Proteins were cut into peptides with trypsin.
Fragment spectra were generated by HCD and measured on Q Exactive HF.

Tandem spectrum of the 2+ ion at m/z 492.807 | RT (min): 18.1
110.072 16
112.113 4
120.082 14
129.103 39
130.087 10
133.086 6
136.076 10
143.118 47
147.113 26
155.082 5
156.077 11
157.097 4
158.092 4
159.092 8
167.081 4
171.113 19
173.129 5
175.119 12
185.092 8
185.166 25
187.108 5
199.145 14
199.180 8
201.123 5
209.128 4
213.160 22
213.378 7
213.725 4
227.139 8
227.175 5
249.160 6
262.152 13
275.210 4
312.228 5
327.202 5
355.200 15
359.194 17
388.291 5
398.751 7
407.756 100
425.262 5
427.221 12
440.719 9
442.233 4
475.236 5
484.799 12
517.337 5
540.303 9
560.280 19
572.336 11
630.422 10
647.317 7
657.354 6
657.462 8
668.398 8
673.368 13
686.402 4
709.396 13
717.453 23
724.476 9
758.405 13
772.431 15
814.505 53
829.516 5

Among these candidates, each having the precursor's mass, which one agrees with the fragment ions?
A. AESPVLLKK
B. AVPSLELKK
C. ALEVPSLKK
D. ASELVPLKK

AVPSLELKK, candidate B.

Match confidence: high
Fragment matches:
* 147.11 = y1
* 275.21 = y2
* 388.29 = y3
* 517.34 = y4
* 630.42 = y5
* 717.45 = y6
* 814.51 = y7
* 407.76 = y7 2+
* 171.11 = b2
* 355.20 = b4
* 129.10 = y1-H2O
* 130.09 = y1-NH3
* 398.75 = y7-H2O 2+
* 143.12 = a2
* 327.20 = a4
* 427.22 = int PSLE
* 540.30 = int PSLEL
* 668.40 = int PSLELK